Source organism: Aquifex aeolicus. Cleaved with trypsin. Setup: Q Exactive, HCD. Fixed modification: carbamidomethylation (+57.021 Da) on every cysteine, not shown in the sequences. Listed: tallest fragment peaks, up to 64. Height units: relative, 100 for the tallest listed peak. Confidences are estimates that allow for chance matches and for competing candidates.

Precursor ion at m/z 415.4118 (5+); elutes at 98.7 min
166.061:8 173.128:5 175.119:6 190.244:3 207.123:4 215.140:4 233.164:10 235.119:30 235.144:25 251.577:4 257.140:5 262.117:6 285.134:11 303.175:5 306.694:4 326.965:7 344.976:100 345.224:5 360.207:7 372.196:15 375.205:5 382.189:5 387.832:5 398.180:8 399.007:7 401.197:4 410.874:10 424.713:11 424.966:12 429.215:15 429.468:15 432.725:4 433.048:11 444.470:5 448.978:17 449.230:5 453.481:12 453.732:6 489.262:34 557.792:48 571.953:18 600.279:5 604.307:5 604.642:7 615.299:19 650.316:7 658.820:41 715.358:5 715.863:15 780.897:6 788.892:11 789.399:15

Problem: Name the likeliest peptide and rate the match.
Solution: VYPHFLSN[Deamidated]HLREEFQR
Confidence: 98%
Runners-up: none

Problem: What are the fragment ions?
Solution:
  175.12 y1
  303.18 y2
  432.73 y6^2+
  489.26 y7^2+
  557.79 y8^2+
  372.20 y8^3+
  615.30 y9^2+
  658.82 y10^2+
  715.36 y11^2+
  788.89 y12^2+
  571.95 y13^3+
  604.31 y14^3+
  650.32 y10-NH3^2+
  235.14 a2
  382.19 int(PHF)
  398.18 int(YPH)
  604.64 y14^3+ 13C
  789.40 y12^2+ 13C

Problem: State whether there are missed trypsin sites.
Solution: 1 missed: after R11.

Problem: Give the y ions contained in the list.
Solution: y1, y2, y6, y7, y8, y9, y10, y11, y12, y13 and y14.

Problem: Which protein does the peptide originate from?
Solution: Glycerol-3-phosphate dehydrogenase [NAD(P)+] (gpsA, O67555), residues 309 to 324.